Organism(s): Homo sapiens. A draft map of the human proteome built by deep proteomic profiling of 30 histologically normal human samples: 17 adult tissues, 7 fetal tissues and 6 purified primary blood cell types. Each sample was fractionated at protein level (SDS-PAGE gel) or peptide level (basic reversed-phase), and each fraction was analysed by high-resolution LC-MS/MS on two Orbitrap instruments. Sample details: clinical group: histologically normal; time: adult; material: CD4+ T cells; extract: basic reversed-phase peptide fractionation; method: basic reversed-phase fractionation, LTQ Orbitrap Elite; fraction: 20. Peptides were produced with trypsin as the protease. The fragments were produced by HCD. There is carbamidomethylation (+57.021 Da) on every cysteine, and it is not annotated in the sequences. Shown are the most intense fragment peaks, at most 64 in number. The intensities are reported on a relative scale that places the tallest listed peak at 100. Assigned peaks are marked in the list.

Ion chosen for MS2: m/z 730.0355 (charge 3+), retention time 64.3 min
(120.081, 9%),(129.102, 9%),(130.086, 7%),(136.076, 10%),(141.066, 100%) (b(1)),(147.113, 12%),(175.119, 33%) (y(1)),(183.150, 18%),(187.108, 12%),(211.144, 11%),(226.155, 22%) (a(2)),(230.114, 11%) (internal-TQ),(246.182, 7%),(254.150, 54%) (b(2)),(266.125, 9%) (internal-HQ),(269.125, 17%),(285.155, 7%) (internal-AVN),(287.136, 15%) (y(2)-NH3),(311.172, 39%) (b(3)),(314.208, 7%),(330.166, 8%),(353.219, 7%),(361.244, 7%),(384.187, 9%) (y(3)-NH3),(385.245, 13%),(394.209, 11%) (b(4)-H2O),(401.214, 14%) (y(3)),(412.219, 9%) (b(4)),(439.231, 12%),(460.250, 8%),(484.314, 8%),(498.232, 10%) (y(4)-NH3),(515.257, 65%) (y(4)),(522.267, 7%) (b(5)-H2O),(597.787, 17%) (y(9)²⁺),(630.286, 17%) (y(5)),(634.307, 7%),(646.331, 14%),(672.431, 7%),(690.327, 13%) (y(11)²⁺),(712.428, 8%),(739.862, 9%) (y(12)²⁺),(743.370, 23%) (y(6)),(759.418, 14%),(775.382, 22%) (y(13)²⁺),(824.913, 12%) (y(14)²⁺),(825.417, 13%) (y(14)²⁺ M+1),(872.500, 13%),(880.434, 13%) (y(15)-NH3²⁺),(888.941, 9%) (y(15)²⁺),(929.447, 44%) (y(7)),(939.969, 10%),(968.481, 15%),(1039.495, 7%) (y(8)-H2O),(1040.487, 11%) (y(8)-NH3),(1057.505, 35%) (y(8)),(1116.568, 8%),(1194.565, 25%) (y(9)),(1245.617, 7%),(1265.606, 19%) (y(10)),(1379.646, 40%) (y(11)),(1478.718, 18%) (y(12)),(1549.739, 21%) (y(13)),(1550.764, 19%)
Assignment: [Carbamyl]-PLGTQVAVNAHQWLDNPER
Est. probability: 0.99
Mods: carbamylation on the N-terminus | Calculated monoisotopic mass: 2187.0821 Da | Matched intensity: 72% | Source protein: Selenide, water dikinase 2 (SEPHS2, Q99611) | Protein positions: 253-271 | Precursor neutral mass: 2187.085 Da | Order taken from the database: P17-E18